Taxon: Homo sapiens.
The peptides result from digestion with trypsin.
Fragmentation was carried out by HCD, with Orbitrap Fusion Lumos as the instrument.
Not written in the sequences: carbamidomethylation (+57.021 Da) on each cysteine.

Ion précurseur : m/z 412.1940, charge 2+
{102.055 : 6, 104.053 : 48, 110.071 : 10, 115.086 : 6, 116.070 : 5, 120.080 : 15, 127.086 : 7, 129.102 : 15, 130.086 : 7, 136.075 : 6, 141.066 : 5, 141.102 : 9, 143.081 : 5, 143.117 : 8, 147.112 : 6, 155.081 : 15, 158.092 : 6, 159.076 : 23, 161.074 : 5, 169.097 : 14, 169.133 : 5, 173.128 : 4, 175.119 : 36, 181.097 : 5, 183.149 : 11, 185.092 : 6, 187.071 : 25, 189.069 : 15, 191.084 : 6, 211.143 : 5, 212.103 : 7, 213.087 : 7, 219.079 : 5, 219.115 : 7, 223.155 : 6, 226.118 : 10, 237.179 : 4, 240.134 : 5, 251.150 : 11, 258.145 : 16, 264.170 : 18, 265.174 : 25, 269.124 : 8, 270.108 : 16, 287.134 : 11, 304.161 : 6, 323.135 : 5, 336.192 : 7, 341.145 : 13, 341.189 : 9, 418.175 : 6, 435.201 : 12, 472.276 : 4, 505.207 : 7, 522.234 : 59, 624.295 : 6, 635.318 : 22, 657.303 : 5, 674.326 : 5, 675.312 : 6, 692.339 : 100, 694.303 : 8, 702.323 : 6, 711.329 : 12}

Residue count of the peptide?
The peptide is 7 residues long.

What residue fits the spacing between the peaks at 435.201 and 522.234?
For a gap of 87.033, the match is serine (S), with residue mass 87.032.

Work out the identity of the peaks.
692.339: y6 | 522.234: y4 | 104.053: immonium M | 175.119: y1 | 635.318: y5 | 258.145: int(GLS) | 189.069: b2 | 435.201: y3 | 287.134: y2-17 | 505.207: y4-17 | 418.175: y3-17 | 102.055: immonium E | 675.312: y6-17 | 191.084: int(SM-28) | 304.161: y2 | 158.092: y1-17 | 161.074: a2 | 240.134: int(GLS-18) | 219.079: int(SM) | 674.326: y6-18

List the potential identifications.
MGLSMER (confident, 99%)

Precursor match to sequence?
That is an error of +0.8 ppm, since the calculated m/z is 412.1937.

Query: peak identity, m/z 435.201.
m/z 435.201 = y3; the last 3 residues (MER), charge 1+.